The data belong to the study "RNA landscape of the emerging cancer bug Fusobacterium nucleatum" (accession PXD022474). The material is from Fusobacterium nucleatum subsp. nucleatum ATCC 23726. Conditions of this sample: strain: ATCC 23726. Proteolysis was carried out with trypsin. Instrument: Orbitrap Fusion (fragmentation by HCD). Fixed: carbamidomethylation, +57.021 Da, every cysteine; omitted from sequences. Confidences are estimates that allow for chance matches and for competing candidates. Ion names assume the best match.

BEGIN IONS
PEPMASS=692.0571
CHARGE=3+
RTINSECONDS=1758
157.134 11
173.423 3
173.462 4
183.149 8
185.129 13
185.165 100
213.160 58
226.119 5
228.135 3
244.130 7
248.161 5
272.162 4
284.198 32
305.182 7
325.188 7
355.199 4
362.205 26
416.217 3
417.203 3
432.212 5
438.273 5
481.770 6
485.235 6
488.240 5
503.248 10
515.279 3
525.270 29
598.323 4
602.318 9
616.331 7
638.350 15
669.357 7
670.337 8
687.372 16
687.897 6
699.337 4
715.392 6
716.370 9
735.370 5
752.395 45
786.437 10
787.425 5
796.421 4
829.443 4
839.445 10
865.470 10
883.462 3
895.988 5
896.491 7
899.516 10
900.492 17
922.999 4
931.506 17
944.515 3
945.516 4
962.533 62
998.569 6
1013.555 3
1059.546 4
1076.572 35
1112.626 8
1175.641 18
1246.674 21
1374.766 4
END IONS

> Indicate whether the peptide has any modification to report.
No.

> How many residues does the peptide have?
Length: 20 residues.

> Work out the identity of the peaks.
248.161 = y2; 305.182 = y3; 362.205 = y4; 525.270 = y5; 638.350 = y6; 752.395 = y7; 865.470 = y8; 962.533 = y9; 481.770 = y9 2+; 1076.572 = y10; 1175.641 = y11; 1246.674 = y12; 1374.766 = y13; 687.897 = y13 2+; 839.445 = y16 2+; 895.988 = y17 2+; 931.506 = y18 2+; 213.160 = b2; 284.198 = b3; 899.516 = b9; 1112.626 = b11; 735.370 = y7-NH3; 944.515 = y9-H2O; 945.516 = y9-NH3; 1059.546 = y10-NH3; 787.425 = y15-NH3 2+; 922.999 = y18-NH3 2+; 185.165 = a2; 157.134 = int(IA-CO); 185.129 = int(IA); 228.135 = int(IN); 244.130 = int(DK); 272.162 = int(ALS); 325.188 = int(NPI); 416.217 = int(TDKA); 432.212 = int(STDK); 438.273 = int(PINL); 896.491 = y17 2+ iso1

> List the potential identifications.
VIALSTDKAVNPINLYGGTK
Confidence: 0.99